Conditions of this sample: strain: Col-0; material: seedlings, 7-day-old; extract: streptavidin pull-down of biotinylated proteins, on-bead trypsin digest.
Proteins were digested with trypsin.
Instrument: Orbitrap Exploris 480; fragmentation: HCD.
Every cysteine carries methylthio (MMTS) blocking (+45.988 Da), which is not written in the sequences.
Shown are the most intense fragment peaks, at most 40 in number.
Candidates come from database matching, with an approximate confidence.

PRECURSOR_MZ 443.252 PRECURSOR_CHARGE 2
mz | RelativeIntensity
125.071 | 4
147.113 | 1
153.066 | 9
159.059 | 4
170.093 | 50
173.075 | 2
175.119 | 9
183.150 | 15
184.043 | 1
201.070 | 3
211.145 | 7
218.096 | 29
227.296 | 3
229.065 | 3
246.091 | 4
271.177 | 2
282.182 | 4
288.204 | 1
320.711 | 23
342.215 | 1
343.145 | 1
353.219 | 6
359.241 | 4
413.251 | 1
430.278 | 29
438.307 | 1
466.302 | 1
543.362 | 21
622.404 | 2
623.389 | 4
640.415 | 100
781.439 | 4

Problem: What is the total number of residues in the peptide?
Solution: Peptide length = 8 residues.

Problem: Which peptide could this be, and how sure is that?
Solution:
1. NMPLAAIR [99%]

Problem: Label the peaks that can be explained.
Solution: 175.119 y1 | 183.150 int PL-CO | 211.145 int PL | 218.096 a2 | 229.065 b2-NH3 | 246.091 b2 | 271.177 y2-NH3 | 282.182 int PLA | 288.204 y2 | 320.711 y6^2 | 342.215 y3-NH3 | 343.145 b3 | 353.219 int PLAA | 359.241 y3 | 413.251 y4-NH3 | 430.278 y4 | 466.302 int PLAAI | 543.362 y5 | 623.389 y6-NH3 | 640.415 y6

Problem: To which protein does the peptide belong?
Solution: Protein SDA1 (F3F19.18, Q9SAE9), residues 777 to 784; number of other genes with the same peptide: 4.

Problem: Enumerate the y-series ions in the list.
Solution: y1, y2, y3, y4, y5 and y6.

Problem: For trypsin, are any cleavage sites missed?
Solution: It has none.